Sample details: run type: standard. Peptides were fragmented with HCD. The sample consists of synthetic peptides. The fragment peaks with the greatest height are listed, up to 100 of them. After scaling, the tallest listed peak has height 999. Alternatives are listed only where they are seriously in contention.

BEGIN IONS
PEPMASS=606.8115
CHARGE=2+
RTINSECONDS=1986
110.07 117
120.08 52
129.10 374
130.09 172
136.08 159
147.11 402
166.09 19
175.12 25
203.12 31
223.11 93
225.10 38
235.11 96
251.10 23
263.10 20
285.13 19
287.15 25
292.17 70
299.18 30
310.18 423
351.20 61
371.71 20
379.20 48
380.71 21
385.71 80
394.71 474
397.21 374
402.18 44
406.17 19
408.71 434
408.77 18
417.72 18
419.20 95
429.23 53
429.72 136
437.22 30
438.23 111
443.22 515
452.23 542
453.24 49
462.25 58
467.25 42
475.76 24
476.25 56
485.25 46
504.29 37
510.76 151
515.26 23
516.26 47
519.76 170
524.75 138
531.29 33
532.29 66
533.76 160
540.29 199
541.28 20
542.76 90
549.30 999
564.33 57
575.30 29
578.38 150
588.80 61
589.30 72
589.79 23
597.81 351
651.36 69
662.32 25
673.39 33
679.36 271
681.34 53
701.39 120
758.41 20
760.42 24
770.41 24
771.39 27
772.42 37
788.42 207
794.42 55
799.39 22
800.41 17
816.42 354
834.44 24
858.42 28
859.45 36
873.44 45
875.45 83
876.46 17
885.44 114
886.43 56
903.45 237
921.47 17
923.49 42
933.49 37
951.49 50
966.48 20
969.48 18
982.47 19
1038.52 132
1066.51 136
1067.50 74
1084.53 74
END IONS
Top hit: DFRLFHSYK
Confidence in the match: high
Other possibilities: none
Chemical formula: C58H81N15O14; Monoisotopic mass: 1211.6087 Da; Mass error: -0.2 ppm; Neutral mass: 1211.608 Da; Stretches of unproven order: none
Fragment ions:
y1	147.11
y2	310.18
y3	397.21
y5	681.34
y6	794.42
y7++	475.76
y8++	549.30
b2	263.10
b3	419.20
b4	532.29
b5	679.36
b6	816.42
b6++	408.71
b7	903.45
b7++	452.23
b8	1066.51
b8++	533.76
y1-H2O	129.10
y1-NH3	130.09
y2-H2O	292.17
y3-H2O	379.20
y4-H2O	516.26
y7-NH3	933.49
y8-H2O++	540.29
b3-NH3	402.18
b4-NH3	515.26
b6-NH3	799.39
b7-H2O	885.44
b7-H2O++	443.22
b8-H2O++	524.75
a2	235.11
a4	504.29
a5	651.36
a6	788.42
a7	875.45
a8	1038.52
parent-H2O++	597.81
internal SY-CO	223.11
internal HS	225.10
internal SY	251.10
internal FH	285.13
internal LFHS	485.25
internal FRLF	564.33
imm H	110.07
imm F	120.08
imm Y	136.08